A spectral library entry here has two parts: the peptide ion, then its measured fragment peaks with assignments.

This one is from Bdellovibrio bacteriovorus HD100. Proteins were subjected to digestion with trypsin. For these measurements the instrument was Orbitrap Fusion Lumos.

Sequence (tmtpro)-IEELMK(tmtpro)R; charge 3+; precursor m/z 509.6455
204.363; 29
226.822; 415
229.166; 30
230.170; 141
233.180; 47
284.124; 30
304.212; 41 y2++
305.214; 150 cleaved tag
335.057; 27
361.221; 33 y3-NH3++
387.386; 31
388.287; 93
390.303; 93 a1
404.283; 78
404.316; 28
418.298; 249 b1
426.276; 254 y4++
451.320; 86
463.747; 32
490.797; 111 y5++
492.578; 27
547.337; 199 b2
548.375; 131
555.320; 63 y6++
562.350; 72
590.393; 114 y2-NH3
676.382; 458 b3
683.396; 872
685.401; 637
686.404; 968
686.905; 999
700.402; 73
705.425; 106
706.404; 37
721.433; 85 y3-NH3
745.412; 50
789.468; 185 b4
834.516; 41 y4-NH3
920.509; 37 b5
937.531; 57
954.506; 38
980.595; 33 y5
1092.597; 56 y6-NH3
1109.631; 89 y6
1133.610; 47
1140.627; 47
1142.637; 68
1143.639; 75
1187.624; 141
1195.645; 75
1198.656; 76
1199.661; 98
1204.649; 559
1206.643; 207
1208.647; 194
1212.668; 415
1214.682; 176
1216.684; 652
1218.684; 527
1244.682; 179
Confidence in the match: 0.95

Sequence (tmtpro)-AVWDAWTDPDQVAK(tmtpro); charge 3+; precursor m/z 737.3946
159.091; 220 immonium W
213.087; 66 int DP
226.813; 228
226.829; 329
230.113; 89
230.170; 40
232.474; 18
233.180; 38
244.092; 23 int DQ
255.321; 22
302.113; 33 int WD
305.215; 49 cleaved tag
307.331; 22
328.113; 52 int DPD
341.145; 342 int PDQ
345.140; 63
366.241; 71
376.251; 166 b1
380.131; 21
388.716; 26
424.235; 33
440.214; 61 int PDQV
451.319; 391 y1
456.173; 58 int DPDQ
475.318; 294 b2
481.285; 79 y6++
490.355; 23
494.269; 40
503.273; 29
517.273; 34
521.354; 85
522.356; 999 y2
528.450; 21
532.338; 25
555.238; 23
567.798; 27
621.423; 268 y3
661.397; 80 b3
669.340; 23
732.455; 90 y4-NH3
745.453; 36
749.482; 59 y4
750.008; 21
775.424; 35
776.423; 468 b4
846.464; 39
847.461; 649 b5
864.508; 63 y5
961.563; 191 y6
987.521; 51
1005.546; 57 a6
1033.535; 105 b6
1040.978; 22
1076.574; 31
1134.592; 64 b7
1155.909; 30
1177.638; 25 y8
1231.594; 31 b8-H2O
1249.613; 247 b8
Confidence in the match: 0.99

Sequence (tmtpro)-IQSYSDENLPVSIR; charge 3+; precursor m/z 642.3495
136.075; 253 immonium Y
175.118; 119 y1
217.082; 47 int DE-CO
223.107; 65
226.814; 379
226.830; 351
244.092; 51 int EN
245.077; 64 int DE
265.668; 47
273.680; 76
286.180; 144 y5++
288.202; 53 y2
305.213; 68 cleaved tag
308.192; 80
322.208; 43
375.234; 114 y3
389.723; 46
390.302; 64 a1
410.747; 59
418.298; 339 b1
433.273; 295
435.325; 42
451.319; 243
474.302; 125 y4
505.330; 42
516.314; 147
522.354; 46
546.356; 319 b2
554.329; 62 y5-NH3
571.355; 999 y5
580.363; 63
615.377; 219 b3-H2O
621.033; 346
624.336; 91
633.390; 377 b3
647.363; 76
684.439; 172 y6
714.917; 61
718.401; 68
749.418; 112
768.458; 78 a4
772.451; 167
794.951; 110
796.449; 176 b4
798.479; 189 y7
831.490; 56
832.497; 75
850.461; 59
852.988; 84
853.486; 102
877.467; 100
878.467; 130
883.477; 60 b5
885.537; 52
927.525; 135 y8
977.546; 40
998.512; 98 b6
1042.551; 123 y9
1089.652; 48
1112.559; 54 y10-NH3
1127.560; 120 b7
1129.578; 185 y10
1241.593; 68 b8
1427.770; 40
Confidence in the match: 0.99

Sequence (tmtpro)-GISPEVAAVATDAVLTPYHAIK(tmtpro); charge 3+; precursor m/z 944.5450
110.071; 76 immonium H
226.788; 43
226.800; 55
226.814; 467
226.831; 303
226.845; 41
288.119; 72 int ATD
326.171; 36 int PEV
359.156; 73 int ATDA
362.235; 97 b1
386.753; 175 y4++
387.186; 44 int VATD
388.287; 43
394.727; 129
397.206; 38 int PEVA
398.182; 50 int PYH
443.759; 67
444.261; 444
451.320; 336 y1
468.286; 60 y5++
469.217; 62 int PYHA
475.319; 153 b2
479.779; 999
515.298; 818
516.810; 231 y6++
562.351; 311 b3
564.403; 379 y2
564.831; 508
567.335; 100 y7++
582.302; 84 int PYHAI
600.351; 272
623.876; 42 y8++
635.440; 463 y3
641.870; 84
650.876; 77
673.410; 37 y9++
734.902; 51
743.904; 115
745.345; 44
766.447; 40 y11++
772.499; 240 y4
788.445; 479 b5
816.962; 51 y12++
887.515; 198 b6
935.562; 96 y5
938.875; 99 prec-NH3+++
958.555; 287 b7
1029.587; 386 b8
1032.615; 690 y6
1128.654; 246 b9
1133.663; 276 y7
1155.968; 43
1199.693; 110 b10
1246.737; 167 y8
1335.739; 69
1345.814; 66 y9
1415.764; 57 b12
1416.841; 66 y10
1486.810; 49 b13
1532.869; 46
1585.882; 60 b14
1586.855; 42
1703.971; 65 y13
1737.355; 36
Confidence in the match: 0.99

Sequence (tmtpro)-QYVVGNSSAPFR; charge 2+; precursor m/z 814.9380
217.133; 30
226.810; 21
226.825; 203
230.169; 78
233.180; 39
245.129; 33
272.171; 27
305.161; 17 y2-NH3
305.214; 65 cleaved tag
322.241; 16
355.069; 16
359.207; 18
388.289; 17
402.213; 167 y3-NH3
405.278; 62 a1
419.240; 65 y3
433.272; 253 b1
451.320; 19
473.249; 33 y4-NH3
490.278; 29 y4
540.841; 21
541.343; 24
568.341; 43 a2
571.312; 17
596.336; 110 b2
664.340; 31 y6
667.410; 29 a3
695.405; 138 b3
718.378; 28
729.408; 32
745.337; 25
761.357; 26 y7-NH3
778.382; 23 y7
789.423; 30
794.472; 54 b4
795.475; 55 b4 13C
800.436; 24
806.438; 56
835.404; 93 y8
851.490; 24 b5
902.508; 32
934.471; 80 y9
935.472; 107
966.540; 16
1033.542; 36 y10
1034.544; 88
1080.679; 36
1081.688; 42
1139.602; 21 b8
1140.606; 29 b8 13C
1193.634; 31
1196.593; 73 y11
1197.606; 225
1211.642; 45
1325.660; 73
1379.669; 16
1397.696; 66
1451.713; 129
1467.727; 161
1468.734; 999
1472.743; 466
1474.752; 577
1502.783; 38
1503.762; 23
Confidence in the match: 0.99